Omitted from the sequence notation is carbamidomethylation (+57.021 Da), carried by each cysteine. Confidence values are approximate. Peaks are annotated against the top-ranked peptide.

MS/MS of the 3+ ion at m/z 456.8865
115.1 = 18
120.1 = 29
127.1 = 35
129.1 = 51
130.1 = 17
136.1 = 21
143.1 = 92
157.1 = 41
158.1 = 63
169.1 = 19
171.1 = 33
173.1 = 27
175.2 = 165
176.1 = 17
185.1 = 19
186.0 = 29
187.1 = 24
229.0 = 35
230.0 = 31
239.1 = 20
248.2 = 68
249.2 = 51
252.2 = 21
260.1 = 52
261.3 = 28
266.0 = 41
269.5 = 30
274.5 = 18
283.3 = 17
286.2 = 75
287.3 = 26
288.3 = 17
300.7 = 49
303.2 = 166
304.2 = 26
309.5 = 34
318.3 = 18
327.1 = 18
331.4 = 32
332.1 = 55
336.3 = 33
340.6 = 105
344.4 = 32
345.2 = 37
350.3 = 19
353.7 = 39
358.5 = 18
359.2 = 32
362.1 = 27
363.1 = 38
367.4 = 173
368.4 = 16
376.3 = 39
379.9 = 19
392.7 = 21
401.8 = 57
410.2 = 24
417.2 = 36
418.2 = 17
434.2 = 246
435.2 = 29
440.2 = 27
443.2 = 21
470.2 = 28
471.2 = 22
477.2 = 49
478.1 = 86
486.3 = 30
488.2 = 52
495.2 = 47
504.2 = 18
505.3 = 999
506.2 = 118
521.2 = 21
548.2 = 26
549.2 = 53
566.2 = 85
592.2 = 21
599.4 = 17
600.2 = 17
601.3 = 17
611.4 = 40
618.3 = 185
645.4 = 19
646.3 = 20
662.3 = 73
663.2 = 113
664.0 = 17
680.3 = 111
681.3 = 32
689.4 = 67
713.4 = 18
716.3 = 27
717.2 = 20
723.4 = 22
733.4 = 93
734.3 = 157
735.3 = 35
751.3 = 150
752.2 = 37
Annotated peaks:
m/z 175.2: y1+
m/z 303.2: y3+
m/z 434.2: y4+
m/z 505.3: y5+
m/z 618.3: y6+
m/z 689.4: y7+
m/z 345.2: y7++
m/z 566.2: b5+
m/z 680.3: b6+
m/z 340.6: b6++
m/z 751.3: b7+
m/z 362.1: b3-H2O+
m/z 477.2: b4-H2O+
m/z 478.1: b4-NH3+
m/z 548.2: b5-H2O+
m/z 663.2: b6-NH3+
m/z 733.4: b7-H2O+
m/z 734.3: b7-NH3+
m/z 367.4: b7-H2O++
m/z 435.2: y4+ M+1
m/z 506.2: y5+ M+1
m/z 681.3: b6+ M+1
m/z 735.3: b7-NH3+ M+1
m/z 752.2: b7+ M+1
Best match: QHNDANAIAMGAR (high, 99%)
PTMs: none | Monoisotopic mass: 1367.6364 Da | Share of listed intensity explained: 58% | Cleavages seen: 7 of 12 | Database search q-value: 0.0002

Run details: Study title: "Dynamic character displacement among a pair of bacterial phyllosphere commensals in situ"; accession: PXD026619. Species in the dataset: Rhizobium sp. Leaf68 and Sphingomonas sp. Leaf257. Proteins were digested with trypsin. Measured on Orbitrap Fusion (HCD). Fragments were measured at unit resolution, so match them within 0.5 m/z.